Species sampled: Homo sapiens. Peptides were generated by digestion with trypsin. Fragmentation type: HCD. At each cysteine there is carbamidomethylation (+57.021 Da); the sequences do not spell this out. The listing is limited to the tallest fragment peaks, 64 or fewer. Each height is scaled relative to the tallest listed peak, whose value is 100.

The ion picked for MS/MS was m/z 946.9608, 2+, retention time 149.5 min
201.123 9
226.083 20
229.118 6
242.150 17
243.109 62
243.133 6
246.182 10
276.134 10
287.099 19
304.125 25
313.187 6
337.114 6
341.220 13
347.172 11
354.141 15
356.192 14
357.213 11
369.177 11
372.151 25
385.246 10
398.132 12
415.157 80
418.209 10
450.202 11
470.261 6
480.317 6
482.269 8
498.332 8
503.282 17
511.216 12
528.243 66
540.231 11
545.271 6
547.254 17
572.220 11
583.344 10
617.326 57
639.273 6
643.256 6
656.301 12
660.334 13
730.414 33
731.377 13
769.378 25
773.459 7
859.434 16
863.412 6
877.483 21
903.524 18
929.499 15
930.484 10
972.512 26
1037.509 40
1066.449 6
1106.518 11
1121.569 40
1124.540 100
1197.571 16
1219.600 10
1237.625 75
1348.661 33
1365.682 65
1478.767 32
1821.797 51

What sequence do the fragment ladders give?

Neutral mass 1891.907 Da (precursor m/z 946.9608, 2+).

y ladder, read from the C-terminal end, beginning with water plus a proton (19.018):
y2 246.182: +227.164 = a gap consistent with K + V
y4 503.282: +257.100 = a gap consistent with A + W, or C(+57.02) + P, or E + Q
y5 617.326: +114.044 = N
y6 730.414: +113.088 = L/I
y7 877.483: +147.069 = F
y8 1037.509: +160.026 = C(+57.02)
y9 1124.540: +87.031 = S
y10 1237.625: +113.085 = L/I
y11 1365.682: +128.057 = Q
y12 1478.767: +113.085 = L/I
Whole peptide (MH+) minus the last y ion: 414.15 = unidentified residues

Start at 1.007 (a proton) and follow the b series from the N-terminus:
b(n) 287.099: +286.092 = unidentified residues
b(n) 415.157: +128.058 = Q
b(n) 528.243: +113.086 = L/I
b(n) 656.301: +128.058 = Q
b(n) 769.378: +113.077 = L/I

These steps get as far as (286.092 Da)QLQLSCFLN(257.100 Da)(227.164 Da), leaving the gaps open. Read L as L or I.

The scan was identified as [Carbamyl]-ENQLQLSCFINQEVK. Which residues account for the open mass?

The gap of 286.092 is [Carbamyl]-EN, calculated 286.091.
The gap of 257.100 is QE, calculated 257.101.
The gap of 227.164 is VK, calculated 227.163.
Whole peptide: calculated 1891.910 Da, measured 1891.907.

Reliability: 99%
Explained peaks: [(1124.540, "y9+"), (415.157, "b3+"), (1237.625, "y10+"), (528.243, "b4+"), (1365.682, "y11+"), (243.109, "int(NQ)"), (617.326, "y5+"), (1037.509, "y8+"), (1348.661, "y11-NH3+"), (730.414, "y6+"), (1478.767, "y12+"), (372.151, "int(NQE)"), (769.378, "b6+"), (877.483, "y7+"), (287.099, "b2+"), (503.282, "y4+"), (242.150, "int(QL)"), (354.141, "int(NQE-H2O)"), (356.192, "int(NQL)"), (731.377, "y12-NH3++"), (656.301, "b5+"), (511.216, "b4-NH3+"), (398.132, "b3-NH3+"), (357.213, "y3-H2O+"), (246.182, "y2+"), (201.123, "int(LS)"), (229.118, "int(EV)"), (639.273, "b5-NH3+")]